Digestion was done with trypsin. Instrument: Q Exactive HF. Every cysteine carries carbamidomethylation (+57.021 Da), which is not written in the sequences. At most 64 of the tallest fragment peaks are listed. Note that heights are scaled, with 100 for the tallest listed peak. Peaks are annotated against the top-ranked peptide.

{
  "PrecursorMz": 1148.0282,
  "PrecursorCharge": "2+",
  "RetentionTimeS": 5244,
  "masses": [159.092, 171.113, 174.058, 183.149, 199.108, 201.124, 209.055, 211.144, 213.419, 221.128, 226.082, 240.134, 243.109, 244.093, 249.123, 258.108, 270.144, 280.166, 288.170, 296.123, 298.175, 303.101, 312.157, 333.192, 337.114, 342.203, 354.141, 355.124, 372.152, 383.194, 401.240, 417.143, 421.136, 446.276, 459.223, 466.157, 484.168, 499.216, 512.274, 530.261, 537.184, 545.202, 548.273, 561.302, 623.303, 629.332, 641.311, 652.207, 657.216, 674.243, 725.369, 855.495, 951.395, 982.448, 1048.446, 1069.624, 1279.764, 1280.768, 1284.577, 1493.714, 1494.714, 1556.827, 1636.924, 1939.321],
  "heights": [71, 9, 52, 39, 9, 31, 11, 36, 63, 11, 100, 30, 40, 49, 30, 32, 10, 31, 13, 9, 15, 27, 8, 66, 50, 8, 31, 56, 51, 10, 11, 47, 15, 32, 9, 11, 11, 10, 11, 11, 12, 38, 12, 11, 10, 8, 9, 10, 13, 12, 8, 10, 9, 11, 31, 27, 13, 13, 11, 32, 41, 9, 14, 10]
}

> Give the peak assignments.
159.092 = immonium W; 174.058 = b1; 280.166 = internal PLS-H2O; 298.175 = internal PLS; 303.101 = b2; 333.192 = y2; 354.141 = internal ENQ-H2O; 372.152 = internal ENQ; 417.143 = b3; 446.276 = y3; 512.274 = internal PLSVD; 537.184 = internal DEEY; 545.202 = b4; 561.302 = y4; 641.311 = internal PLSVDE; 657.216 = b5-NH3; 674.243 = b5; 982.448 = y7; 1493.714 = y12; 1494.714 = y12 13C

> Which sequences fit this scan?
[Acetyl]-MENQEKPLSVDEEYDLWK [confident]